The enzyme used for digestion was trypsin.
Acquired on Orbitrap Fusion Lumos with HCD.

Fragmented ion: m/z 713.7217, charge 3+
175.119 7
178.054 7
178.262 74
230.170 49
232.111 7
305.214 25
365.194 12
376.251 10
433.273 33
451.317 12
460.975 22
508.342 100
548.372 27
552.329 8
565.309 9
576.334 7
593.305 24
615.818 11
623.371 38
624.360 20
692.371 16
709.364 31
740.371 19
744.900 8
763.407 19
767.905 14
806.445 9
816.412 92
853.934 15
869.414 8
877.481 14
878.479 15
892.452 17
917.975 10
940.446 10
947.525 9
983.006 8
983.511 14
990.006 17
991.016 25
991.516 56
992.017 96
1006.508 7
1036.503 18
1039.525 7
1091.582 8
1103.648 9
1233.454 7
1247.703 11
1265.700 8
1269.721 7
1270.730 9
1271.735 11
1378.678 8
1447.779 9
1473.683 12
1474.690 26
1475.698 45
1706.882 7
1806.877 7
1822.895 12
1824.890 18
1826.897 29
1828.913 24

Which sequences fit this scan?
[TMTpro]-QC[Carbamidomethyl]VAEGSPQRVN[Deamidated]GK[TMTpro], probability 0.99

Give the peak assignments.
305.214 = tag ion, 433.273 = b1, 451.317 = y1, 508.342 = y2, 552.329 = y7 2+, 565.309 = a2, 593.305 = b2, 623.371 = y3, 624.360 = y9 2+, 692.371 = b3, 709.364 = b10 2+, 763.407 = b4, 816.412 = b12 2+, 892.452 = b5, 1036.503 = b7, 1103.648 = y7, 1247.703 = y9, 1447.779 = y11, 1706.882 = y13

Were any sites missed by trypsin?
1 altogether: after R10.